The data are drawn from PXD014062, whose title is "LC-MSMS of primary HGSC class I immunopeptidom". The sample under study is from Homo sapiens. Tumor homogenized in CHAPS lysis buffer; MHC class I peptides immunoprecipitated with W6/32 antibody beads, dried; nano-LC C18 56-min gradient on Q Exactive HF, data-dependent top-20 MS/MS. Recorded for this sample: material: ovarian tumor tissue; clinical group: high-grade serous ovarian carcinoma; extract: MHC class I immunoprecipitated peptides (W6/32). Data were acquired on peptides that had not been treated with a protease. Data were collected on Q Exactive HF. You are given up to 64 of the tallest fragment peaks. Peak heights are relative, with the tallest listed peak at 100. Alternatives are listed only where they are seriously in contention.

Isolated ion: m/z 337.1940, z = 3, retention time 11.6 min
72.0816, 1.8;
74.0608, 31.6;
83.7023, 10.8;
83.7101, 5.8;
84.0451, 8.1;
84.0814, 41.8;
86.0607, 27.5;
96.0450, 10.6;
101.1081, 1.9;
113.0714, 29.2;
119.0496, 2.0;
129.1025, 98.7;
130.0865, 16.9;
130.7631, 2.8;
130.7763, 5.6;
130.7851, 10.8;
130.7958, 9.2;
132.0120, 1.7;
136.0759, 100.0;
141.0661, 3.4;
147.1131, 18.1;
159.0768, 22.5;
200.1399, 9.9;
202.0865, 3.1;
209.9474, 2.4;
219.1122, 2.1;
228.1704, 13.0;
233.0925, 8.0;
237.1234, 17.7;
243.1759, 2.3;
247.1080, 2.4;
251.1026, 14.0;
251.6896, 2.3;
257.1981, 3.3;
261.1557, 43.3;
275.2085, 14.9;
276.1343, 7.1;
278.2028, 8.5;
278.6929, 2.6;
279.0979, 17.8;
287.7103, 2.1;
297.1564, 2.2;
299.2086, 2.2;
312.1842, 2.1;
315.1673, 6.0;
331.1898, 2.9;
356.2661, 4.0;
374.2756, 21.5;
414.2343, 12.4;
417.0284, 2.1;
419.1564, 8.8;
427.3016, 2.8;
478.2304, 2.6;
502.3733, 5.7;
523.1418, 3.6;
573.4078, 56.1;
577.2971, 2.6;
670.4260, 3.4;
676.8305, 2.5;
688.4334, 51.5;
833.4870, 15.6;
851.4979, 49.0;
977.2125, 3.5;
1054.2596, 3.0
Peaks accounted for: 147.1131: y1 +K, 74.0608: y1²⁺, 275.2085: y2 +K, 374.2756: y3 +V, 502.3733: y4 +K, 251.6896: y4²⁺, 573.4078: y5 +A, 688.4334: y6 +D, 851.4979: y7 +Y, 159.0768: b2 +GT, 129.1025: y1-H2O, 130.0865: y1-NH3, 257.1981: y2-H2O, 356.2661: y3-H2O, 243.1759: y4-NH3²⁺, 278.6929: y5-NH3²⁺, 670.4260: y6-H2O, 833.4870: y7-H2O, 141.0661: b2-H2O, 419.1564: b4-H2O, 331.1898: p-H2O³⁺, 200.1399: internal-AK, 228.1704: internal-KV, 251.1026: internal-YD-CO, 279.0979: internal-YD, 299.2086: internal-AKV, 315.1673: internal-DAK, 414.2343: internal-DAKV, 427.3016: internal-AKVK, 478.2304: internal-YDAK, 72.0816: immonium V, 84.0814: immonium K-NH3, 101.1081: immonium K, 136.0759: immonium Y
First choice: GTYDAKVKK
Estimated confidence: high
PTMs: none; Molecular formula: C45H76N12O14; Precursor error: -0.2 ppm; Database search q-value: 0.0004; From protein: Tubulin polymerization-promoting protein family member 3 (TPPP3, Q9BW30); Position in protein: 168-176; Organism: Homo sapiens; Residues whose order the peaks leave open: G1-T2